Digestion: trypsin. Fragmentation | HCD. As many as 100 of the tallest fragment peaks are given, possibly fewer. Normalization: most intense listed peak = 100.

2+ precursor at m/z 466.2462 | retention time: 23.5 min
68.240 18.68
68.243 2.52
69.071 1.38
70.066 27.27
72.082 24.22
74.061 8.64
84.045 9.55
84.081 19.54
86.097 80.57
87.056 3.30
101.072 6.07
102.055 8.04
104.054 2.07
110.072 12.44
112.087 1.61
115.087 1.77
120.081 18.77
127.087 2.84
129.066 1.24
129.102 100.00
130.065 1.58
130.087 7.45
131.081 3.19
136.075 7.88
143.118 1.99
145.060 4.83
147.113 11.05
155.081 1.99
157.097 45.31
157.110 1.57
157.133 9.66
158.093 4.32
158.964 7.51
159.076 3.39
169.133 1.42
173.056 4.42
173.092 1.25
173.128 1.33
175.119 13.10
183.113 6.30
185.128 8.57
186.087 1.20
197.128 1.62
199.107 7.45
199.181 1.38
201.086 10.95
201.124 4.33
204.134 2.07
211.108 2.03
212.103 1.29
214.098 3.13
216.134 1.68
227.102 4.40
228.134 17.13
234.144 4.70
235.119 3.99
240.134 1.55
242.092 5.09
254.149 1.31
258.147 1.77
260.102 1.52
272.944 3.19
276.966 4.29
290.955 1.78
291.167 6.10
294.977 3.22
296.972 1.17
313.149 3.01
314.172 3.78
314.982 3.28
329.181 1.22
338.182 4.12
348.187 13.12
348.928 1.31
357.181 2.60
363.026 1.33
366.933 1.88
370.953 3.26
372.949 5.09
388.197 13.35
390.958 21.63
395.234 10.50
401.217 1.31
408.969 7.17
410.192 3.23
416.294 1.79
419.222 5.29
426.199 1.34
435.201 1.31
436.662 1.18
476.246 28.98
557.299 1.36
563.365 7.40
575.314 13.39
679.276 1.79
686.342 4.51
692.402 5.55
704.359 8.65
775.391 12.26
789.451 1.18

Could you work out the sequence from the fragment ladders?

Neutral precursor mass: 930.478 Da, from m/z 466.2462 at charge 2+.

y-ion series, C-terminus onward, starting at 19.018 (water plus a proton):
y1 147.113: +128.095 = K
y2 234.144: +87.031 = S
y3 291.167: +57.023 = G
y4 348.187: +57.020 = G
y5 419.222: +71.035 = A
y6 476.246: +57.024 = G
y7 575.314: +99.068 = V
y8 704.359: +129.045 = E
y9 775.391: +71.032 = A
Step from the last y ion to MH+: 156.09 = tentatively R, or G + V, order unknown

b series, read from the N-terminus, beginning at a proton (1.007):
b 157.097: +156.090 = tentatively R, or G + V, order unknown
b 228.134: +71.037 = A
b 357.181: +129.047 = E

The steps fix [gap 156.090]AEVGAGGSK, where a mass stands for residues that they leave open.

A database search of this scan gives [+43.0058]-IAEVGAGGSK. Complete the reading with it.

156.090: [+43.0058]-I, 156.090 by calculation
The whole peptide comes to 930.477 Da, against 930.478 measured.

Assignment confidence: very high
Fragment ions:
ion	m/z
V immonium	72.082
E-H2O immonium	84.045
K-NH3 immonium	84.081
L/I immonium	86.097
internal GA-CO	101.072
E immonium	102.055
internal GA	129.066
a1	129.102
y1-NH3	130.087
internal GS	145.060
y1	147.113
b1	157.097
internal AE-CO	173.092
internal GAG	186.087
internal AE	201.086
y2-H2O	216.134
b2	228.134
y2	234.144
y3	291.167
a3	329.181
y4	348.187
b3	357.181
y9++	388.197
y5-H2O	401.217
y5	419.222
y6	476.246
y7-H2O	557.299
y7	575.314
y8-H2O	686.342
y8	704.359
y9	775.391